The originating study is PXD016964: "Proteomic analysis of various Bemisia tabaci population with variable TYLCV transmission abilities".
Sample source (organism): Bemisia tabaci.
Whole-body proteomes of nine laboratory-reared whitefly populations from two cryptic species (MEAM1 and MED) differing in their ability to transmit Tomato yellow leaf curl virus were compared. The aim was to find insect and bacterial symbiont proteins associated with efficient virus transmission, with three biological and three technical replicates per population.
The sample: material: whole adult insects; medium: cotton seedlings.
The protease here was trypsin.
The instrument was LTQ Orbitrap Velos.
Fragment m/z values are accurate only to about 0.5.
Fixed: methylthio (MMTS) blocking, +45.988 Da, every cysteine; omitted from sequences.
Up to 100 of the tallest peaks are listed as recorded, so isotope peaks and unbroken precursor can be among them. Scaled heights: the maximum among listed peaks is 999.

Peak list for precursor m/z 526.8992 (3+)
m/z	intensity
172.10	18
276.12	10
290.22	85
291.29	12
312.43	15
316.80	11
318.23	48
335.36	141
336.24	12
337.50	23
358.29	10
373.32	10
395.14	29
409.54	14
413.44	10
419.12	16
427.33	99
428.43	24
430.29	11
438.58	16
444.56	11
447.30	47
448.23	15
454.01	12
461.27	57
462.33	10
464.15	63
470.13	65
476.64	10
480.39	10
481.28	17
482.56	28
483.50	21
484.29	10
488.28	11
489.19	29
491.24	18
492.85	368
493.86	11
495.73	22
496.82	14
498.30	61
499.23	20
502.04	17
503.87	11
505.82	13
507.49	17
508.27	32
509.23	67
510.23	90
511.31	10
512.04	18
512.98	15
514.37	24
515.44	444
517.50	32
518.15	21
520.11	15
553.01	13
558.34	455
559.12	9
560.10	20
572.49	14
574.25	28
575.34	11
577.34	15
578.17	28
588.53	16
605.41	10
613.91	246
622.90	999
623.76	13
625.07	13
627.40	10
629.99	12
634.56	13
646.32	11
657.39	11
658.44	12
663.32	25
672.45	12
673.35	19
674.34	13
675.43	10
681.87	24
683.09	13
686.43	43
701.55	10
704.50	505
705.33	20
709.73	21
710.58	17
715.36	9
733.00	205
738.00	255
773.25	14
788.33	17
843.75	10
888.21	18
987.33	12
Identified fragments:
318.23: b3-NH3+
335.36: b3+
461.27: y3+
462.33: y3+ 13C
464.15: b4+
492.85: y8++
558.34: y9++
574.25: y4+
575.34: y4+ 13C
578.17: b5-NH3+
613.91: y10-H2O++
622.90: y10++
704.50: y11++
733.00: y12++
Interpretation: NGYEMPVDVLCHR - 0.99
Formula: C66H103N19O20S3 | Matched intensity: 56% | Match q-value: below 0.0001 | From protein: Proteasome subunit alpha type (BEMITA_LOCUS9081, A0A9P0AEY3) | Residues: 105-117 | Neutral mass: 1577.676 Da